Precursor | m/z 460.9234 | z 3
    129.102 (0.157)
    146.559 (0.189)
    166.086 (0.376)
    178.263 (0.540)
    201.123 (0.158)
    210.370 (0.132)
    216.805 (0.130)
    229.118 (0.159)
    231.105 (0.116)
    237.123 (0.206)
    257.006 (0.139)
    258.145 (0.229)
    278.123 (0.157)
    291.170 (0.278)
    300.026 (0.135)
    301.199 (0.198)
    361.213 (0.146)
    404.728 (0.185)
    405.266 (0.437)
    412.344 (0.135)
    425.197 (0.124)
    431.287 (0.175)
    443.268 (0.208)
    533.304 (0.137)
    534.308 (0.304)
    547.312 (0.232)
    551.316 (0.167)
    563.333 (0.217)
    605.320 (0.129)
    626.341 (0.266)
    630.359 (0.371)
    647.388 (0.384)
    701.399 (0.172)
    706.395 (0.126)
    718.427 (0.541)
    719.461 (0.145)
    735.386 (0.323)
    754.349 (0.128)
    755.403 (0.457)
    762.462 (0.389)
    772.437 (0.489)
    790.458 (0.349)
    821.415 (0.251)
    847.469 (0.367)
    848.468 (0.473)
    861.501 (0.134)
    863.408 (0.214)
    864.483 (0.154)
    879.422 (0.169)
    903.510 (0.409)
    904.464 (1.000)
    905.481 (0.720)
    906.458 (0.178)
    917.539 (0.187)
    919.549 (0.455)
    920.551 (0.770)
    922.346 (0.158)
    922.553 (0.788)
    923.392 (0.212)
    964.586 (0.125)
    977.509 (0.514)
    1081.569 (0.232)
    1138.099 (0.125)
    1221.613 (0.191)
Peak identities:
551.316  y5
864.483  y8 +IAE
301.199  z3 +LGK
735.386  z7
848.468  z8 +I
977.509  z9 +E
630.359  b5
701.399  b6 +A
405.266  c3 +KMK
534.308  c4 +E
647.388  c5 +I
718.427  c6 +A
847.469  c7 +E
1081.569  c9 +AY
626.341  c11++ +LG
129.102  y1-H2O
Peptide: KMKEIAEAYLGK (0.99)
Modified residues: none; Monoisotopic mass: 1379.7483 Da; Explained intensity: 28%; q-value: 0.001

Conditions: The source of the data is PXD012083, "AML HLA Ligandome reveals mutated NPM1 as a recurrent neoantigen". Taxon: Homo sapiens. Keep in mind that nobody digested this sample with a protease before measuring it. Fragmented using EThcD.